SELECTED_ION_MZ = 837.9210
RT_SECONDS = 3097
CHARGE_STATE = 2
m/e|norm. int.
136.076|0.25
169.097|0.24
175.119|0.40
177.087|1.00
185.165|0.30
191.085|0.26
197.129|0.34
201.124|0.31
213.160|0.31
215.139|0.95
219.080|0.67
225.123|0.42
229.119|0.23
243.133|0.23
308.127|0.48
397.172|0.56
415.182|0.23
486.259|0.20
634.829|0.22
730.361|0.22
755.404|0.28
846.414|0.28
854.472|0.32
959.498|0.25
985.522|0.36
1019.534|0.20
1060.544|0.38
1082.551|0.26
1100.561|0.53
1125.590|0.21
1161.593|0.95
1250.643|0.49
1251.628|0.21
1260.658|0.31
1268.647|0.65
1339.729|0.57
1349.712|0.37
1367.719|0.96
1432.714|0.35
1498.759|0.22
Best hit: ELGDVTTLRDPAVMSA, 0.99
Calculated monoisotopic mass: 1673.8294 Da | Intensity explained: 80% | Cleavages seen: 11 of 15 | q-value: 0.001 | Species: Frankia alni | Specificity: one end was not made by the enzyme | Order taken from the database: E1-L2, G3-D4, P11-A12, S15-A16
Fragment assignments: y2 at 177.087 | b13 at 1367.719 | y11 at 1161.593 | a2 at 215.139 | internal MS at 219.080 | b12 at 1268.647 | a13 at 1339.729 | b4-18 at 397.172 | b10 at 1100.561 | b12-18 at 1250.643 | y3 at 308.127 | b2-18 at 225.123 | y10 at 1060.544 | b13-18 at 1349.712 | b9 at 985.522 | y14 at 1432.714 | y12 at 1260.658 | internal VT at 201.124 | y8 at 846.414 | internal MS-28 at 191.085 | b10-18 at 1082.551 | y9 at 959.498 | internal PA at 169.097 | b4 at 415.182 | b2 at 243.133 | b14 at 1498.759 | b12(2+) at 634.829 | b12-17 at 1251.628

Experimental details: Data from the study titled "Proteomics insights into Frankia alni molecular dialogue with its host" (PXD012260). Sample organism: Frankia alni ACN14a. The sample: strain: ACN14a. The enzyme used for digestion was trypsin. The measurements were made on Q Exactive.